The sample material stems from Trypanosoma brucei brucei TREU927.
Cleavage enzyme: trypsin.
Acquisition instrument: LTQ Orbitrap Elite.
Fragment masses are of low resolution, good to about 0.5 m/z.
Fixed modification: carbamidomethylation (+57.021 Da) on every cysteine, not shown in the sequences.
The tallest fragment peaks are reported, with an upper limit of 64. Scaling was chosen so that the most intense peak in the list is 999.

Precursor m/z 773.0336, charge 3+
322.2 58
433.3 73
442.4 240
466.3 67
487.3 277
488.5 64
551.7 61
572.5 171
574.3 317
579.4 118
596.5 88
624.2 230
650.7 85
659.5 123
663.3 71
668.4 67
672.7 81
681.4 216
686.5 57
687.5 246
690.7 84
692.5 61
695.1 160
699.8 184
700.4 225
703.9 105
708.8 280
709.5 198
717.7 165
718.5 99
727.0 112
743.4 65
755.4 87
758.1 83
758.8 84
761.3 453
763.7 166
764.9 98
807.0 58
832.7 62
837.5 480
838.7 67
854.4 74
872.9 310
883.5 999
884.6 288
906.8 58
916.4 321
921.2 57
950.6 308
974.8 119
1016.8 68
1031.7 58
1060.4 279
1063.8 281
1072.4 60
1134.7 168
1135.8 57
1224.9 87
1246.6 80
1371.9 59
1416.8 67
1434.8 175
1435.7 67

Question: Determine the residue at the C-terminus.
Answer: Arginine (R).

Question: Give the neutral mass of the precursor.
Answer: 2316.079 Da [(m/z − 1.00728) × 3].

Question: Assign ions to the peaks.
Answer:
y4	487.3
y5 +S	574.3
y6 +L	687.5
y8 +PV	883.5
y8++	442.4
y13++	709.5
y17++	1016.8
y18++ +S	1060.4
b10	1246.6
b10++	624.2
b12 +ST	1434.8
b12++	717.7
b15++ +PVL	872.9
b16++ +S	916.4
y13-H2O++	700.4
b14-H2O++	807.0
y4 M+1	488.5
y8 M+1	884.6
b12 M+1	1435.7

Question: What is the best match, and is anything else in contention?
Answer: VVSWCMHSVCSTPVLSPSQR
How sure: confident, 99%

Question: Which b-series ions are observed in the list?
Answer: b10, b12, b15 and b16.

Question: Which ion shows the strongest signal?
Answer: m/z 883.5 corresponds to y8, i.e. the last 8 residues (PVLSPSQR), charge 1+.